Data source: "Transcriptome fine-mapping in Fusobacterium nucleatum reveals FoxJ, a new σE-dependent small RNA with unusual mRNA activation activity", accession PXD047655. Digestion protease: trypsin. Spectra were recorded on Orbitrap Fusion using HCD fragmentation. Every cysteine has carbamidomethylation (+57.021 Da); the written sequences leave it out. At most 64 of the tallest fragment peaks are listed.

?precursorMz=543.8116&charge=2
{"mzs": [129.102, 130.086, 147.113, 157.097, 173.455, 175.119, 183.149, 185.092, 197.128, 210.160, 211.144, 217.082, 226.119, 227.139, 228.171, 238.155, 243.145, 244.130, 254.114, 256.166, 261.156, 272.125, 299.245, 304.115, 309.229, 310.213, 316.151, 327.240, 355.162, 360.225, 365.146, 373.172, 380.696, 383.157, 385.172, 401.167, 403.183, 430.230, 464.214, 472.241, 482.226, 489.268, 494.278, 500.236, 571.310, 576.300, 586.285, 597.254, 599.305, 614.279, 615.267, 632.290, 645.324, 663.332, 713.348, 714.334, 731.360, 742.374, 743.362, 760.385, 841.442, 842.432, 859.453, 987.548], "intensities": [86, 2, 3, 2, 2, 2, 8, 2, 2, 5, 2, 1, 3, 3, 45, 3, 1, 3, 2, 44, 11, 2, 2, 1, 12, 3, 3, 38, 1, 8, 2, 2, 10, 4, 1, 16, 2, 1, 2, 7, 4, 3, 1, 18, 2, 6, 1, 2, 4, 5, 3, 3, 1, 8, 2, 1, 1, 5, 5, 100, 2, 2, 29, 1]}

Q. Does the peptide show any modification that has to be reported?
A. Nope.

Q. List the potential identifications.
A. VKVPSSEVNK
How sure: almost certain
Also possible: n/a

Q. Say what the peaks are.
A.
- y1-H2O, 129.102
- y1-NH3, 130.086
- y1, 147.113
- int(PS-CO), 157.097
- int(PS), 185.092
- int(VP), 197.128
- b2-H2O, 210.160
- b2-NH3, 211.144
- int(SE), 217.082
- b2, 228.171
- y2-H2O, 243.145
- y2-NH3, 244.130
- int(PSS-H2O), 254.114
- b5(2+), 256.166
- y2, 261.156
- int(PSS), 272.125
- a3, 299.245
- int(SSE), 304.115
- b3-H2O, 309.229
- b3-NH3, 310.213
- int(SEV), 316.151
- b3, 327.240
- y3, 360.225
- y7(2+), 380.696
- int(PSSE), 401.167
- int(SSEV), 403.183
- y8(2+), 430.230
- y4-NH3, 472.241
- y4, 489.268
- y9(2+), 494.278
- int(PSSEV), 500.236
- y5, 576.300
- int(PSSEVN), 614.279
- y6-H2O, 645.324
- y6, 663.332
- y7-H2O, 742.374
- y7-NH3, 743.362
- y7, 760.385
- y8-H2O, 841.442
- y8-NH3, 842.432
- y8, 859.453
- y9, 987.548

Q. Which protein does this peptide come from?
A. peptidylprolyl isomerase (HMPREF0397_0661, D5RBS6), residues 101 to 110.

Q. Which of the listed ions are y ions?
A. y1, y2, y3, y4, y5, y6, y7, y8 and y9.

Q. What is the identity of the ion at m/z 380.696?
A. m/z 380.696 is due to y7(2+), that is, the last 7 residues (PSSEVNK), charge 2+.